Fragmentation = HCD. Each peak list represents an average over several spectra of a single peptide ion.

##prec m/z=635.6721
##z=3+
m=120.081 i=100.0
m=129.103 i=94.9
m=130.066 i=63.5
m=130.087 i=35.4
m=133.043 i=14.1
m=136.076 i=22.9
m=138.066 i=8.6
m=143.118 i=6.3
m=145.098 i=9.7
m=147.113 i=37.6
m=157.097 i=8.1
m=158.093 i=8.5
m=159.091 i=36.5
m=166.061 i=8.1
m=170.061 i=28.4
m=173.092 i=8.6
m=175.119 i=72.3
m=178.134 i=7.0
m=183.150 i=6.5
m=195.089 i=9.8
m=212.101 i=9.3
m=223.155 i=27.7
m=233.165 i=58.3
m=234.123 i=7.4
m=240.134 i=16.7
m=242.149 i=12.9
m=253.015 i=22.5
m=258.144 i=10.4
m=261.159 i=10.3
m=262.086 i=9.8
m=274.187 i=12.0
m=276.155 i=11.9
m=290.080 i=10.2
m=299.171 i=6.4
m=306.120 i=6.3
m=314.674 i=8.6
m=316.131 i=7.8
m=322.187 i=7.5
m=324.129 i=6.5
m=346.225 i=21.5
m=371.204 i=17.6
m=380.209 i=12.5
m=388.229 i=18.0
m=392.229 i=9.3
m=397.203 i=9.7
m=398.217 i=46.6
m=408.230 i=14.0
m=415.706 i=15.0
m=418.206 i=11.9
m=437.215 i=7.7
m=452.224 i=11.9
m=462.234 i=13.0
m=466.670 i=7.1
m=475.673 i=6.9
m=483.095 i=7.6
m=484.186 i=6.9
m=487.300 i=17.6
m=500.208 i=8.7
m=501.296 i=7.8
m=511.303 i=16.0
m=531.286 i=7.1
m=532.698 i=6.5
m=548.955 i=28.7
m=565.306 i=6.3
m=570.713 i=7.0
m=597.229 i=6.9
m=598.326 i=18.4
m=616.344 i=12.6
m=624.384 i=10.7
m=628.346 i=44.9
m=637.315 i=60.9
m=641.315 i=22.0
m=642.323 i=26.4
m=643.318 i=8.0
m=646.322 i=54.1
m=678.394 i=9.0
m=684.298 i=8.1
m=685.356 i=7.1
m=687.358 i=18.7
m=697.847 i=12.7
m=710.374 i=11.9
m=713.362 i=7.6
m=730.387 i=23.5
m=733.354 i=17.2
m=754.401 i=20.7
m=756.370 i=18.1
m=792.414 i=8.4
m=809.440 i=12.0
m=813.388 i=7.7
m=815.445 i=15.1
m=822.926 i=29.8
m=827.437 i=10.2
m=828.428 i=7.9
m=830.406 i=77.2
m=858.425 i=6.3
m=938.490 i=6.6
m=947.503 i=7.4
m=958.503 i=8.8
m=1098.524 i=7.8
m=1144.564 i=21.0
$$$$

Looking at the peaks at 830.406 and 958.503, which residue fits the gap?
The gap equals 128.097 and corresponds to lysine (K), which has a residue mass of 128.095.

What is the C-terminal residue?
Lysine, symbol K.

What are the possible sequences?
FLHLLHGEKPSPSWEK
Confidence: 99%
Close rivals: none in contention

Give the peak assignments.
147.113 -> y1 +K, 276.155 -> y2 +E, 462.234 -> y3 +W, 646.322 -> y5 +PS, 733.354 -> y6 +S, 830.406 -> y7 +P, 415.706 -> y7(2+), 958.503 -> y8 +K, 1144.564 -> y10 +GE, 641.315 -> y11(2+) +H, 697.847 -> y12(2+) +L, 754.401 -> y13(2+) +L, 822.926 -> y14(2+) +H, 548.955 -> y14(3+), 261.159 -> b2 +FL, 398.217 -> b3 +H, 511.303 -> b4 +L, 624.384 -> b5 +L, 947.503 -> b8 +HGE, 129.103 -> y1-H2O, 130.087 -> y1-NH3, 258.144 -> y2-H2O, 130.066 -> y2-NH3(2+), 813.388 -> y7-NH3, 380.209 -> b3-H2O, 233.165 -> a2, 195.089 -> int(HG), 306.120 -> int(HGE-H2O), 316.131 -> int(WE), 324.129 -> int(HGE), 437.215 -> int(LHGE), 452.224 -> int(HGEK), 500.208 -> int(PSWE), 501.296 -> int(HLLH), 684.298 -> int(PSPSWE), 120.081 -> imm(F), 159.091 -> imm(W)